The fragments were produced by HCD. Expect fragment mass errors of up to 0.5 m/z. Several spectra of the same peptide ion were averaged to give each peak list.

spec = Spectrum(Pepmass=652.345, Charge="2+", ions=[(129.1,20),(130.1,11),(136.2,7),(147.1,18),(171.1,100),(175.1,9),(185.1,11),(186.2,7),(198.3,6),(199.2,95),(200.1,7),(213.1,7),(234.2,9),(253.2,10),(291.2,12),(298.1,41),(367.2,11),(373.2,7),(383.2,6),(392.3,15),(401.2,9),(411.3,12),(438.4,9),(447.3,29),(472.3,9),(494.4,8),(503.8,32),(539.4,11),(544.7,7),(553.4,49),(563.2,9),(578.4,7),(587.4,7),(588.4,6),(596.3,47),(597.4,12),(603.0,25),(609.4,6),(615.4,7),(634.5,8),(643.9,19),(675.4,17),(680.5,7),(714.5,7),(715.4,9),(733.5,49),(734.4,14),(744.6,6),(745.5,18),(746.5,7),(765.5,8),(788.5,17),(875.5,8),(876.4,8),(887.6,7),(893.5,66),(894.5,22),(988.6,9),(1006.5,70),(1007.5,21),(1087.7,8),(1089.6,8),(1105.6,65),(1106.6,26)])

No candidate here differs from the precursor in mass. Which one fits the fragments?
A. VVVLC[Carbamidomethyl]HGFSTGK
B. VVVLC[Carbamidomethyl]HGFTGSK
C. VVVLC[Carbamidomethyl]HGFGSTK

Answer: B
Matched b and y ion counts: 18 for A, 20 for B and 18 for C.

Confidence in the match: 99%
Matched peaks: y1 at 147.1, y2 at 234.2, y3 at 291.2, y4 at 392.3, y5 at 539.4, y6 at 596.3, y7 at 733.5, y7(2+) at 367.2, y8 at 893.5, y8(2+) at 447.3, y9 at 1006.5, y9(2+) at 503.8, y10 at 1105.6, y11(2+) at 603.0, b2 at 199.2, b3 at 298.1, b4 at 411.3, b7 at 765.5, y1-H2O at 129.1, y6-H2O at 578.4, y7-H2O at 715.4, y8-H2O at 875.5, y8-NH3 at 876.4, y8-H2O(2+) at 438.4, y10-H2O at 1087.7, a2 at 171.1, a6 at 680.5, y10(2+) or b5-H2O at 553.4, y6+i at 597.4, y7+i at 734.4, y9+i at 1007.5, y10+i at 1106.6